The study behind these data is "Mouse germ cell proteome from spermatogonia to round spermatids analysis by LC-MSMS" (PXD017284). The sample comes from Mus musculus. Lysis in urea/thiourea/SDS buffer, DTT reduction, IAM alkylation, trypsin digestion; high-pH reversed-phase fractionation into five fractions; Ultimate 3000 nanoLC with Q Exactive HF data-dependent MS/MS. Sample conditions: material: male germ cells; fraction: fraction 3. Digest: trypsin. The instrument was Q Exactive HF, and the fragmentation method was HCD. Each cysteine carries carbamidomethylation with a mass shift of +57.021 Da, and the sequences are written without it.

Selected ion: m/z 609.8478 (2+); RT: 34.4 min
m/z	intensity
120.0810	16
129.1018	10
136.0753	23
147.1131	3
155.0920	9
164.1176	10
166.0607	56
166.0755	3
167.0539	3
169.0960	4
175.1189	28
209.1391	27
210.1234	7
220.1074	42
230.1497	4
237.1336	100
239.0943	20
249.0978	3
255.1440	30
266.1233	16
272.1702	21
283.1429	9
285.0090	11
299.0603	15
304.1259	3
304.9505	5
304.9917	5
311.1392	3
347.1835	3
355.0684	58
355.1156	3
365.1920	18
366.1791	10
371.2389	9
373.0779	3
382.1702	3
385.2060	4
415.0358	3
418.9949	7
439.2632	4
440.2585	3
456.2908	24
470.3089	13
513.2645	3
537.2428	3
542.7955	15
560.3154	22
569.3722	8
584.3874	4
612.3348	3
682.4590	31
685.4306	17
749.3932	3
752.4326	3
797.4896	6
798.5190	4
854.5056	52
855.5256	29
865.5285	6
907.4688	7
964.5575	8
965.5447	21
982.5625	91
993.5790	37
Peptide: VHQGDLVVVPR (confidence 99%)
Calculated mass: 1217.6881 Da
Explained intensity: 50%
Bonds covered: 10 of 10
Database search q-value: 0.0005
Protein's organism: Mus musculus
Assignments: y1 at 175.1189 | y2 at 272.1702 | y3 at 371.2389 | y4 at 470.3089 | y5 at 569.3722 | y6 at 682.4590 | y7 at 797.4896 | y8 at 854.5056 | y9 at 982.5625 | y10++ at 560.3154 | b2 at 237.1336 | b3 at 365.1920 | b5 at 537.2428 | b7 at 749.3932 | y2-NH3 at 255.1440 | y9-H2O at 964.5575 | y9-NH3 at 965.5447 | b3-H2O at 347.1835 | a2 at 209.1391 | HQ internal at 266.1233 | GDLV internal at 385.2060